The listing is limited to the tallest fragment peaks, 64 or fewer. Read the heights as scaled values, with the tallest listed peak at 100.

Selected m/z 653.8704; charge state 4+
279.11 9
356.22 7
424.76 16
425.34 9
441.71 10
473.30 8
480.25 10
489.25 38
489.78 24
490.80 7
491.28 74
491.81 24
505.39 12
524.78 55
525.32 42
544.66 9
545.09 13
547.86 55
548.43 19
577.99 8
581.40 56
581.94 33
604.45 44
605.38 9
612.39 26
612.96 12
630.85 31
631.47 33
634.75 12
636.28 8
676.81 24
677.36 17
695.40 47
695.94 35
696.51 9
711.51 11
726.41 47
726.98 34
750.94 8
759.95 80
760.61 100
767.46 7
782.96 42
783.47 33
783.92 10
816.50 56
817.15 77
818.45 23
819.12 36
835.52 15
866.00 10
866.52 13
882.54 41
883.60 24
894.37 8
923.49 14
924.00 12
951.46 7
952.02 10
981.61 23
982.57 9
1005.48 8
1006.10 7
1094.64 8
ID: (+304.21)-TVVYDVLEEVIAEHPVLLNR (confidence 99%)
Modifications: a TMTpro tag on the N-terminus | Molecular formula: C113[13C]7H195N27[15N]2O35 | Precursor error: -0.8 ppm | Share of listed intensity explained: 46% | Source protein: DNA-directed RNA polymerase subunit beta' (rpoC, A0ABY3WDV2) | Location: 481-500 | Order not fixed by the main ion series: T1-V2, P15-R20
Fragment assignments: 711.51 [y6], 356.22 [y6 2+], 424.76 [y7 2+], 489.25 [y8 2+], 524.78 [y9 2+], 581.40 [y10 2+], 630.85 [y11 2+], 695.40 [y12 2+], 759.95 [y13 2+], 816.50 [y14 2+], 866.00 [y15 2+], 577.99 [y15 3+], 923.49 [y16 2+], 1005.48 [y17 2+], 505.39 [b2], 604.45 [b3], 767.46 [b4], 882.54 [b5], 981.61 [b6], 1094.64 [b7], 726.41 [b10 2+], 782.96 [b11 2+], 818.45 [b12 2+], 951.46 [b14 2+], 750.94 [y13-H2O 2+], 605.38 [b3 isotope], 883.60 [b5 isotope], 982.57 [b6 isotope]

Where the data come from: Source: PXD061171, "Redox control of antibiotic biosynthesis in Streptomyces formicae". Taxon: Streptomyces formicae. Sample details: material: whole-cell biomass; medium: SFM agar; time: 5 days growth. The proteins were cleaved with trypsin. The spectra come from Orbitrap Eclipse, and fragmentation was by CID. The fragment scans are low resolution (about ±0.5 m/z).